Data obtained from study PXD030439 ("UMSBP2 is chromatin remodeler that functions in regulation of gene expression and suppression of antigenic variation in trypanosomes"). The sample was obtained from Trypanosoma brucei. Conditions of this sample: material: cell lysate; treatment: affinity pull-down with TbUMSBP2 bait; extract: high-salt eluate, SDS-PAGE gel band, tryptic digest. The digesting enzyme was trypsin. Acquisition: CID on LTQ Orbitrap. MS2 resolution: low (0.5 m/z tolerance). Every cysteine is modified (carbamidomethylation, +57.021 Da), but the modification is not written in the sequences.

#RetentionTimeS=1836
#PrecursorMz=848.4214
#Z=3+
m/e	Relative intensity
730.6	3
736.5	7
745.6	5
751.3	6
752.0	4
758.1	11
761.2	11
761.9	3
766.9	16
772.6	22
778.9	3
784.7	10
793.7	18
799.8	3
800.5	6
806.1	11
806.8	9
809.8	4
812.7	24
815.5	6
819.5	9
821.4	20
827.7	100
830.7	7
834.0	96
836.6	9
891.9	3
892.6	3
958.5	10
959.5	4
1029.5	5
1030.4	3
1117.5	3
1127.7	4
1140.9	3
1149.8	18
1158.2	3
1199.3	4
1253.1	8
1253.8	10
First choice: VETGVM[+15.9949]KPGDVVTFAPANVTTEVK with a calcium ion in place of two protons (+37.947 Da); the site is not settled - 0.40
Ions assigned:
958.5,y9
891.9,y17++
1158.2,y22++
772.6,y22+++
761.2,b7
758.1,b14++
793.7,b15++
1149.8,b22++
1199.3,b23++
959.5,y9 isotope